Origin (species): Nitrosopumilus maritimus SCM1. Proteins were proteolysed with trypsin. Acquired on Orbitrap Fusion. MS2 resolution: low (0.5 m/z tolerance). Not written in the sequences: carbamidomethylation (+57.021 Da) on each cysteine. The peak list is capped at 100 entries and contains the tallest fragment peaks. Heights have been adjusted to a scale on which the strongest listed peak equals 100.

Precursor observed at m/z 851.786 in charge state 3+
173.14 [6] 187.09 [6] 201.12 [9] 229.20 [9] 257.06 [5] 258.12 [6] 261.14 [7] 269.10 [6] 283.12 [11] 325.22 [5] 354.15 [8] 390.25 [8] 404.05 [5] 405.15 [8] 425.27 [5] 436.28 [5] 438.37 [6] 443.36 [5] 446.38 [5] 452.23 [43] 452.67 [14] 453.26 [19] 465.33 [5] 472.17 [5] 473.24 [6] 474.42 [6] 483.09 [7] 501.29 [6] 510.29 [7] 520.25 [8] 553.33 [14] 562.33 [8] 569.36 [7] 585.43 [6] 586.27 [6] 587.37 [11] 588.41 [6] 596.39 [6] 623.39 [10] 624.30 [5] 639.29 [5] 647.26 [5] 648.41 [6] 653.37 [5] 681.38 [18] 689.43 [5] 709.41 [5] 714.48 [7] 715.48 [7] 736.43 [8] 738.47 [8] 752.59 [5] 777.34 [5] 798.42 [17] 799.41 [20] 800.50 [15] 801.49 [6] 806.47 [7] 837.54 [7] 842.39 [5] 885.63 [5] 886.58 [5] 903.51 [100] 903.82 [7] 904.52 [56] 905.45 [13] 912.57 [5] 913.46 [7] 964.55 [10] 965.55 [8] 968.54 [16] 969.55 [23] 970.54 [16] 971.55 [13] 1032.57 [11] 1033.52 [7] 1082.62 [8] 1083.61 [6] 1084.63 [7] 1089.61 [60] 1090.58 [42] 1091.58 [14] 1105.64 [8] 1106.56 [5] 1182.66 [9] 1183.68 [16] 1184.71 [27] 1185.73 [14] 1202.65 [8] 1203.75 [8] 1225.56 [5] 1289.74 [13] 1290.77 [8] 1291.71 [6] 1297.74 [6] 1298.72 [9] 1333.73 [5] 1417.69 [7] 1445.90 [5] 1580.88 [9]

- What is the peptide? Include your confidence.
  VEPGQAVGIITAQSIGEPGTQMTLR
Confidence in the match: very high, 99%

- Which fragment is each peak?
  201.12 = a2, 229.20 = b2, 452.23 = y8++, 520.25 = y4, 648.41 = y5, 653.37 = a7, 681.38 = b7, 709.41 = y13++, 738.47 = b8, 806.47 = y7, 903.51 = y8, 964.55 = b10, 965.55 = b10 M+1, 1032.57 = y9, 1033.52 = y9 M+1, 1089.61 = y10, 1090.58 = y10 M+1, 1184.71 = y11-H2O, 1185.73 = y11-H2O M+1, 1202.65 = y11, 1289.74 = y12, 1290.77 = y12 M+1, 1333.73 = b14-H2O, 1417.69 = y13

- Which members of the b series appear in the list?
  b2, b7, b8 and b10.

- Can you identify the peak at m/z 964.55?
  m/z 964.55 represents b10, namely the first 10 residues (VEPGQAVGII), charge 1+.

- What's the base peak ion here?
  The annotation at m/z 903.51 is y8, which stands for the last 8 residues (PGTQMTLR), charge 1+.